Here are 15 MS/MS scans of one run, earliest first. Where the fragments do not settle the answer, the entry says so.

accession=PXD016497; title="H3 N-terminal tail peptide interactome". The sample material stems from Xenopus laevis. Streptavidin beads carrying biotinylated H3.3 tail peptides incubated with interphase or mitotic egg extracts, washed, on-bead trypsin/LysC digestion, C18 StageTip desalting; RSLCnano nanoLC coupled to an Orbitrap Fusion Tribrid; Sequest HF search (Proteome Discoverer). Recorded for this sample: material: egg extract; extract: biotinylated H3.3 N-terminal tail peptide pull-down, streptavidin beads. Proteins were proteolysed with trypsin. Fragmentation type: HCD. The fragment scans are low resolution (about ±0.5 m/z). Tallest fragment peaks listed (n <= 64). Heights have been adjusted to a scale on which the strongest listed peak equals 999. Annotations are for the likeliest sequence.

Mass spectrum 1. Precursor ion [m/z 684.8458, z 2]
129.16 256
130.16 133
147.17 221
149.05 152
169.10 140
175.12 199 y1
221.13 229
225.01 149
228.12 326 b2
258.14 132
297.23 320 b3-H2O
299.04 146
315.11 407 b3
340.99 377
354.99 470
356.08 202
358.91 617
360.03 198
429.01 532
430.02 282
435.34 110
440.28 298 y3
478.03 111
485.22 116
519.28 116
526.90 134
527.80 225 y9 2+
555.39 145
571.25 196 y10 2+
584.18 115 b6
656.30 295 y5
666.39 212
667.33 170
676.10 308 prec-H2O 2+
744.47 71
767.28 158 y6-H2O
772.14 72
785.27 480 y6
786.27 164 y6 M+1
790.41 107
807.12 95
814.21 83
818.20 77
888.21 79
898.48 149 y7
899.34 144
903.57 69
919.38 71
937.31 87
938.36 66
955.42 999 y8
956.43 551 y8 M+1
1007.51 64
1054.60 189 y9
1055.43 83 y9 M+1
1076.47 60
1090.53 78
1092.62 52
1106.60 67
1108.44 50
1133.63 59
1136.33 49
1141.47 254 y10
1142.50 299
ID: LNSVGIETDQHR (firm)

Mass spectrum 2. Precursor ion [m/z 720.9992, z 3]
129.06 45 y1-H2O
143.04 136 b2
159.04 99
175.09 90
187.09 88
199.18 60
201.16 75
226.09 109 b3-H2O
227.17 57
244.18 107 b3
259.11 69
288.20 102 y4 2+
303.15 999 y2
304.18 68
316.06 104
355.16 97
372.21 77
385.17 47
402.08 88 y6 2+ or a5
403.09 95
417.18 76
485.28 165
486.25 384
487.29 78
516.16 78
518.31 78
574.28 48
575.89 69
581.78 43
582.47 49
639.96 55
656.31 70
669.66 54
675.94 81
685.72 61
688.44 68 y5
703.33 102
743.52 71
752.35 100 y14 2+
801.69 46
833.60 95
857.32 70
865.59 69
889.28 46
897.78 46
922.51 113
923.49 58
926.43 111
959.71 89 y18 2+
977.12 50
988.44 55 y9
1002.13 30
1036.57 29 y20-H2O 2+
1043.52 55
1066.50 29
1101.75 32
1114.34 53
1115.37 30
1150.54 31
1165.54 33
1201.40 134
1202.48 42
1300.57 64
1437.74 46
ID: AATGEEVSAEDLGGADLHC(+31.99)RK (good)

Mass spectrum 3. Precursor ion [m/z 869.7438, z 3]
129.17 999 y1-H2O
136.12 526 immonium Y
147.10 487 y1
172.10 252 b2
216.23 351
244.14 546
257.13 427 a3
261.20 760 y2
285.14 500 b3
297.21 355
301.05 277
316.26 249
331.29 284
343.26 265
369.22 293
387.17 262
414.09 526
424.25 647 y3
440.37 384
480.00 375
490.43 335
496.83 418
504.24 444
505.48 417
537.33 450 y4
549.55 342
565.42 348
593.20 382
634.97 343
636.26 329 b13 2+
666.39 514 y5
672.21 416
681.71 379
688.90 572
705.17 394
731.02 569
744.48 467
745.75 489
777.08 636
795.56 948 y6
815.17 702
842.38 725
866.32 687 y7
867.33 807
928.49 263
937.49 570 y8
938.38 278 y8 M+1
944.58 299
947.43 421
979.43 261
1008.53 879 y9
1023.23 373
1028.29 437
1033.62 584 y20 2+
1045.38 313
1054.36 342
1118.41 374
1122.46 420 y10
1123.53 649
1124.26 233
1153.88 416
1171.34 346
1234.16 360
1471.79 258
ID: GNLEKPASTEAN(+0.98)GSQNAAAEELYNK (tentative); alternatively GNLEKPASTEANGSQN(+0.98)AAAEELYNK (speculative); alternatively GNLEKPASTEANGSQ(+0.98)NAAAEELYNK (speculative)
The doubt is over which residue is modified.

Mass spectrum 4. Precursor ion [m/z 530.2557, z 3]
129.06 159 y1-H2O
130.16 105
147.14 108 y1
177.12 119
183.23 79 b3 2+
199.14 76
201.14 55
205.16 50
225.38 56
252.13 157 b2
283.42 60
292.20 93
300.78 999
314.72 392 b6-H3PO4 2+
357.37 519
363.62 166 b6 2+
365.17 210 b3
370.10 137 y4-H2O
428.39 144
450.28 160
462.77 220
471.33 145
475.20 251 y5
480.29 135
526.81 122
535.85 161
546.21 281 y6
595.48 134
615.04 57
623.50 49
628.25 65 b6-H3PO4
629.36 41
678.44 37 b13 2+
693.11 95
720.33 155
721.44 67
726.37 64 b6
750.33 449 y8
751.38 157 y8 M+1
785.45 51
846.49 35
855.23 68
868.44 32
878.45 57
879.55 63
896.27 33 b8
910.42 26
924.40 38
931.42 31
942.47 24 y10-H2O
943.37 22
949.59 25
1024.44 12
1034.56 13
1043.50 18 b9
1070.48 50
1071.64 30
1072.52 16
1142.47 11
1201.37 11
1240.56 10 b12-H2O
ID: NHIPS(+79.97)PIGFASGPSK (good)

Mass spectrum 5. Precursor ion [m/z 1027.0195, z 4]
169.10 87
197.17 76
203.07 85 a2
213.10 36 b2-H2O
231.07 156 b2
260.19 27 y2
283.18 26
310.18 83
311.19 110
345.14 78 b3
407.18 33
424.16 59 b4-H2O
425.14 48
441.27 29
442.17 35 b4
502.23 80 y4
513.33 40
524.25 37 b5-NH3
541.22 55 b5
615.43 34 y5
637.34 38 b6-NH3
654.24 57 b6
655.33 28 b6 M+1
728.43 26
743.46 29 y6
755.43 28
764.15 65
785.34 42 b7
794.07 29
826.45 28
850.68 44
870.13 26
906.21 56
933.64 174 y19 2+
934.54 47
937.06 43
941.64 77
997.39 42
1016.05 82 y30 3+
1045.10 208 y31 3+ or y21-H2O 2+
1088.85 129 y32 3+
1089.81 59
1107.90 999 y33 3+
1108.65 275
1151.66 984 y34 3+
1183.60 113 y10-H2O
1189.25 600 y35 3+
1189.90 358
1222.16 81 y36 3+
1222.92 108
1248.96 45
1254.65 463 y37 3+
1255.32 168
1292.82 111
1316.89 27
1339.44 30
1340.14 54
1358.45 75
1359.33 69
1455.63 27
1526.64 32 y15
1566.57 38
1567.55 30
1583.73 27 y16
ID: TENPVLMGMSSQN(+0.98)GQLRGPLKPNAGPGGGGTQTQQINQLK (tentative); alternatively TENPVLMGMSSQ(+0.98)NGQLRGPLKPNAGPGGGGTQTQQINQLK (speculative); alternatively TENPVLMGMSSQNGQ(+0.98)LRGPLKPNAGPGGGGTQTQQINQLK (speculative)
The doubt is over which residue is modified.

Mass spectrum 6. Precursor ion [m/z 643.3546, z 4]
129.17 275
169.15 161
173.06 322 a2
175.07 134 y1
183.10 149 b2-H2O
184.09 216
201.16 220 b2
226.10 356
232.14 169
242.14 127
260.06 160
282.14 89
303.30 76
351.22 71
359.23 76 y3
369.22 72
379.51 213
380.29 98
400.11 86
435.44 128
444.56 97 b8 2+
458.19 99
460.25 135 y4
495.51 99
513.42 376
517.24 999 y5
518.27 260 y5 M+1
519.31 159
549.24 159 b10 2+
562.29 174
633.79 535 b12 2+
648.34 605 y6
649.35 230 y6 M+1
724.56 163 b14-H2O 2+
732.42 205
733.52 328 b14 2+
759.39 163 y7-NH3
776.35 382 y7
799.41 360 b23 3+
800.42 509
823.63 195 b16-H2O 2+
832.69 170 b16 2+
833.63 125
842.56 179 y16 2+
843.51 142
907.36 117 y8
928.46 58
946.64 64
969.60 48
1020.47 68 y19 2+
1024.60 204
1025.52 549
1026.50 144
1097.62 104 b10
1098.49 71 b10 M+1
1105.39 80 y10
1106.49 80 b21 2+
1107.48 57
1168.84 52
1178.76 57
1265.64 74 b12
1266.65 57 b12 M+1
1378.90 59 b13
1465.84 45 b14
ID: SLPPHQKVPLPALSPTMQMGTIAR (firm)

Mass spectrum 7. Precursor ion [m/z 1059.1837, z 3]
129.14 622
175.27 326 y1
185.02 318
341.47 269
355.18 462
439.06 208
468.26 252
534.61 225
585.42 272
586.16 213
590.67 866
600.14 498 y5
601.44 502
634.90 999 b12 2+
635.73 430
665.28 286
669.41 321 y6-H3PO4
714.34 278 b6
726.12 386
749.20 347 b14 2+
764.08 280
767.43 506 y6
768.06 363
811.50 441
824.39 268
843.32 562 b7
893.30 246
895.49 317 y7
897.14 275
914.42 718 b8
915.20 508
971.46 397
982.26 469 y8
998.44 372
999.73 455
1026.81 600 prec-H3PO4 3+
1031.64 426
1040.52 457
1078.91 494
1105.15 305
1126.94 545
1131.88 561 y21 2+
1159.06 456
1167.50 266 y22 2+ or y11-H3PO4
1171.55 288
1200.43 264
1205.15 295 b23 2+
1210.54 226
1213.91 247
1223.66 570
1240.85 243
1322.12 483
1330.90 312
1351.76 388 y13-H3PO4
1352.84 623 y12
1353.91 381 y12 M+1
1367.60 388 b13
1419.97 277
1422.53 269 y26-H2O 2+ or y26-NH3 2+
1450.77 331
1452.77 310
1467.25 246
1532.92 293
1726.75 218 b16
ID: TVNHDFEAPSVAVEETPSVAISKS(+79.97)PSQLR (good); alternatively TVNHDFEAPSVAVEETPSVAISKSPS(+79.97)QLR (speculative)
The doubt is over which residue is modified.

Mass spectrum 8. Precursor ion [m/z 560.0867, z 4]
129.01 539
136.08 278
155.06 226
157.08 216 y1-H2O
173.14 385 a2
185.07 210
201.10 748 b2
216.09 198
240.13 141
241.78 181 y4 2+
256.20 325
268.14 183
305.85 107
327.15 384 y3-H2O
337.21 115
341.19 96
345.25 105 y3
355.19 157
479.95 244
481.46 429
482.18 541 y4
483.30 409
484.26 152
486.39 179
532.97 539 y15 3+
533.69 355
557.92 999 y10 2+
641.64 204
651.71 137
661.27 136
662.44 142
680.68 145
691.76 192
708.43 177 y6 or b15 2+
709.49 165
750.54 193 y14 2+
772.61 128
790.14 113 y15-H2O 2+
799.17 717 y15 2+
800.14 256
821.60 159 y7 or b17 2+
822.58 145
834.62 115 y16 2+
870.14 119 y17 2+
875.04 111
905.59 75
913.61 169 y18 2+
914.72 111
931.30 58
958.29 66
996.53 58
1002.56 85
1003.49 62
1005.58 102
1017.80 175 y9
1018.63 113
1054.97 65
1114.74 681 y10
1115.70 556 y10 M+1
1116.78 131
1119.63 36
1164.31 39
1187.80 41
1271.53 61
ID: EALPSAAPGISKPPVLLLHGIR with an M+1 precursor (firm)

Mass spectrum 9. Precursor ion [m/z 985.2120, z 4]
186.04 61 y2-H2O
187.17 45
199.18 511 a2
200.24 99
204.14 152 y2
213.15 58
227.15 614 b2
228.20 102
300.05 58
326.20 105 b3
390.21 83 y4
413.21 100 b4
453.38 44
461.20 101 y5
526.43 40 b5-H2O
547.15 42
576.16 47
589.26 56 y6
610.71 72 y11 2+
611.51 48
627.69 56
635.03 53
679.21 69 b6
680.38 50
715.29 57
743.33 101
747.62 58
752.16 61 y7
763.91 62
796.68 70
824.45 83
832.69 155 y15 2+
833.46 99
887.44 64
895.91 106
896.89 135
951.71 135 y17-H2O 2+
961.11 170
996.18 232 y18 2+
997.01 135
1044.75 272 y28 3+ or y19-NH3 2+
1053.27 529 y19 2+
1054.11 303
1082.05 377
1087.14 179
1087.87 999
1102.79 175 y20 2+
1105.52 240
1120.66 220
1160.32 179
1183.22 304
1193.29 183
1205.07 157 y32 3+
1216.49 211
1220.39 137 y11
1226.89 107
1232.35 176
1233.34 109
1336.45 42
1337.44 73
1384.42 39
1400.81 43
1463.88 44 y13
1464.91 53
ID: LLVSMC(+31.99)QGNRDENQNVNAQQAEQDAQRLYQAGEGK (tentative); alternatively LLVSM(+31.99)CQGNRDENQNVNAQQAEQDAQRLYQAGEGK (speculative)
The doubt is over which residue is modified.

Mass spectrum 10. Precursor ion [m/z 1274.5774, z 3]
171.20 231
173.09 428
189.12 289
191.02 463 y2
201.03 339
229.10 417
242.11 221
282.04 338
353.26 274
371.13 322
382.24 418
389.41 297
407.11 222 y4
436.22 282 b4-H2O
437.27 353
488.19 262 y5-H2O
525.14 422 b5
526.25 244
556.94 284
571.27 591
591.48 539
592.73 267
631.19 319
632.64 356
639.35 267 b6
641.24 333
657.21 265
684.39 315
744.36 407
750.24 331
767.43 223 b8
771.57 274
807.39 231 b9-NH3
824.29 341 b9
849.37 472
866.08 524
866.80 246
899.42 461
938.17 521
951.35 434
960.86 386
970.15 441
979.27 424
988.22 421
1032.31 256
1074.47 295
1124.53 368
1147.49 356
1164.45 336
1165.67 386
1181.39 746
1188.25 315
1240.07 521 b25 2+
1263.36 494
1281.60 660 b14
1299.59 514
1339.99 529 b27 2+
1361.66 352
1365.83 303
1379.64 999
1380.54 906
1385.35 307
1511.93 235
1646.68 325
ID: QEPVANGAGN(+0.98)GDAVVPTNEEAEKAEEASM(+15.99)ETATVESTA with an M+1 precursor (fair); alternatively QEPVANGAGNGDAVVPTNEEAEKAEEASM(+15.99)ETATVESTA with an M+2 precursor (speculative)
A deamidated peptide is hard to tell from a heavier isotope of the unmodified one.

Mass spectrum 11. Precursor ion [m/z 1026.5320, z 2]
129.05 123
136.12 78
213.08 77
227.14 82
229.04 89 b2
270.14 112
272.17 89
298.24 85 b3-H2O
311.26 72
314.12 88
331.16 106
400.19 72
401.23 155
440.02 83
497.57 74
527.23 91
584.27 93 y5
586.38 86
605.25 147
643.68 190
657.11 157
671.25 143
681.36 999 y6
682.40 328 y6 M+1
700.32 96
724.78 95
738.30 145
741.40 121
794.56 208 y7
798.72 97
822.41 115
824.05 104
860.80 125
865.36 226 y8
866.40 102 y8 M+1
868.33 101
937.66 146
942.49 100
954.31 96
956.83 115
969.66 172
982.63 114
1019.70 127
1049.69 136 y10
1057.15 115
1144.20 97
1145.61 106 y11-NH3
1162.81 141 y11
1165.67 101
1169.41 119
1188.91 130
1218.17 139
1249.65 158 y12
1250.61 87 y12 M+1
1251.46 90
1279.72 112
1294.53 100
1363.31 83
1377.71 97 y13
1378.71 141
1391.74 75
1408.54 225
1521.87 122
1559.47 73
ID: MPSESAAQSLALALPPPQSR with an M+1 precursor (firm)

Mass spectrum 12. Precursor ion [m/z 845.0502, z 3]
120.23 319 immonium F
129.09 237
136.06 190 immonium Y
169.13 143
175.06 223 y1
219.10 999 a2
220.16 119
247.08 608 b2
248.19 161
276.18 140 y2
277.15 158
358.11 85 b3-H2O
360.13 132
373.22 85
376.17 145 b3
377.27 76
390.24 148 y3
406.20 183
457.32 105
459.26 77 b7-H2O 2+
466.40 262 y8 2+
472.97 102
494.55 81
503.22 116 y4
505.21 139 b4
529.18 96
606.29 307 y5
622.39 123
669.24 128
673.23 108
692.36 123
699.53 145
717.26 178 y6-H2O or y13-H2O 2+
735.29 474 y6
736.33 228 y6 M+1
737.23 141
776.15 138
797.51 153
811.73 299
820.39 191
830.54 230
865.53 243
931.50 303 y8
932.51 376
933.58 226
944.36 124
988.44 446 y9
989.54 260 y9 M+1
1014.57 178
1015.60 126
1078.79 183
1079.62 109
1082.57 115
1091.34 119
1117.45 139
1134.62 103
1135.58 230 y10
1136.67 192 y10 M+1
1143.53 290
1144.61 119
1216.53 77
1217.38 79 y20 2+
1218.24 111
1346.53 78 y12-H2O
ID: VFEEYKDFSTQFGPVECLNTR + an aluminium ion in place of three protons (+23.958 Da) (site open) (good)

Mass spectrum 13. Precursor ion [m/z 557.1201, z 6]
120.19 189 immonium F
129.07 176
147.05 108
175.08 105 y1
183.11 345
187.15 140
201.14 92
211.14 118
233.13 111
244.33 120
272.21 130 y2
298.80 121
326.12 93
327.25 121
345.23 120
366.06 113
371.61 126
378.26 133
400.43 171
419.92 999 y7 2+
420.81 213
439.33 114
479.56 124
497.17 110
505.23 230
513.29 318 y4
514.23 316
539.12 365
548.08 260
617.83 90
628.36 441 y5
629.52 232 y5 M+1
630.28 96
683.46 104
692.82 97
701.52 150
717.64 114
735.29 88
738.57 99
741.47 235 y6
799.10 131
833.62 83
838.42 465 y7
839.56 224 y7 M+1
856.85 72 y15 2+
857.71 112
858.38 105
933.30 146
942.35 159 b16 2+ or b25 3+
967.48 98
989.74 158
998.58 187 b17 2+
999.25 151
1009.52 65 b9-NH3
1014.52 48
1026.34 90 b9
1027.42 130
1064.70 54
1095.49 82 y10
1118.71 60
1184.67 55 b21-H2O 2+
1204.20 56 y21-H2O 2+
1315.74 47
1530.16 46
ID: SDTEHNNNNIEEEVRTLFVSGLPIDIKPR with an M+1 precursor (fair); alternatively SDTEHNN(+0.98)NNIEEEVRTLFVSGLPIDIKPR (speculative)
A deamidated peptide is hard to tell from a heavier isotope of the unmodified one.

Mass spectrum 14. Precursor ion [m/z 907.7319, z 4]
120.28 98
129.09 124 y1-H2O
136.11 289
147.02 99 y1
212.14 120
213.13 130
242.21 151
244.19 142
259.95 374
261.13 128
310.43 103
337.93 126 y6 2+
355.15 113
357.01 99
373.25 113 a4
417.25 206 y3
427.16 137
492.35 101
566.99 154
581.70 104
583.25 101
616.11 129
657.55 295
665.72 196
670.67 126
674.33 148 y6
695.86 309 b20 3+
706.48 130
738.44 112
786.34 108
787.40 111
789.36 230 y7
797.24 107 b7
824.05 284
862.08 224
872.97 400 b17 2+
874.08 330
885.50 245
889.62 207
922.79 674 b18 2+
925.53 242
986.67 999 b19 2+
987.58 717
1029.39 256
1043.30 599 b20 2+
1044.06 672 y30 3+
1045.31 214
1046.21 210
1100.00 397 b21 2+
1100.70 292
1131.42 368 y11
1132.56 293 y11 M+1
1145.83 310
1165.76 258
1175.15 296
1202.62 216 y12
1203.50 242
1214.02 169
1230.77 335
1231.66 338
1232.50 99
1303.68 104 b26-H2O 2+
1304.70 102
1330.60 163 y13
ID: KGNTPLWLAANGGHLDVVQLLVQAGADVDAADNRK with an M+1 precursor (fair); alternatively KGNTPLWLAAN(+0.98)GGHLDVVQLLVQAGADVDAADNRK (speculative)
A deamidated peptide is hard to tell from a heavier isotope of the unmodified one.

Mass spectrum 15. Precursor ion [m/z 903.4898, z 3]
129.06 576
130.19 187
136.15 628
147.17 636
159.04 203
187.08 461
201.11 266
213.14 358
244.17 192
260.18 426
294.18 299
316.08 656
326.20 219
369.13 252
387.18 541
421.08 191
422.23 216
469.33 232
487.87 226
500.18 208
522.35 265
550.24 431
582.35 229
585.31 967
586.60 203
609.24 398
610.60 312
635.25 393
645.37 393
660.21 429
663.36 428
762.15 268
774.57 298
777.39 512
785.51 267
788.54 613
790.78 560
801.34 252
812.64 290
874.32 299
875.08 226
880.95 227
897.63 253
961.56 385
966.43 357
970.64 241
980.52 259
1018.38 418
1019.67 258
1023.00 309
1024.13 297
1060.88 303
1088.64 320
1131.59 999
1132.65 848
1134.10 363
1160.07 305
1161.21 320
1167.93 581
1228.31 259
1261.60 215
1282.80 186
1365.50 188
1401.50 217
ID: not identified